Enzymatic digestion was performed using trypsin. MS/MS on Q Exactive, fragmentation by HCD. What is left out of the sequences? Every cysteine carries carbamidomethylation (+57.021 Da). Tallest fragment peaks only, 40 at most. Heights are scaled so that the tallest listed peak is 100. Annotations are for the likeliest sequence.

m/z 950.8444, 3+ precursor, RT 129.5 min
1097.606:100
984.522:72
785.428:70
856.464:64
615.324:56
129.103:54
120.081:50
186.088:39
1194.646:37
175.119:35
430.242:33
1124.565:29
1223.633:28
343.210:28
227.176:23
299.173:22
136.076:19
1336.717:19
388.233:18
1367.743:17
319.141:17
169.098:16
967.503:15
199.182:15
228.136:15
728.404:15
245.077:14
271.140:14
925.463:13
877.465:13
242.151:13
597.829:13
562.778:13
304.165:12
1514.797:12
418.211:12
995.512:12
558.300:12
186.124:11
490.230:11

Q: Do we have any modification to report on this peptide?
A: Modifications to report: none.

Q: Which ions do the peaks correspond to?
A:
imm. F: 120.081
internal PA: 169.098
y(1): 175.119
b(2): 186.088
internal GLG: 228.136
internal QI: 242.151
internal DE: 245.077
y(5)-NH3++: 271.140
internal LGQ: 299.173
internal FGN: 319.141
y(3): 343.210
internal FGNV: 418.211
y(4): 430.242
y(5): 558.300
b(10)++: 562.778
y(6): 615.324
y(7): 728.404
y(8): 785.428
y(9): 856.464
b(16)++: 877.465
y(10)-NH3: 967.503
y(10): 984.522
b(9): 995.512
y(11): 1097.606
b(10): 1124.565
b(11): 1223.633
b(12): 1336.717
y(14): 1367.743
y(15): 1514.797

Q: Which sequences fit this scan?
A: ANVKPEQIDEVIFGNVIQAGLGQSPAR
Certainty: 99%

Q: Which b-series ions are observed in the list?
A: b2, b9, b10, b11, b12 and b16.

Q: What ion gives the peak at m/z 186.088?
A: Peak at m/z 186.088, assigned b(2): the first 2 residues (AN), charge 1+.

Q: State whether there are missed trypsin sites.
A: None present.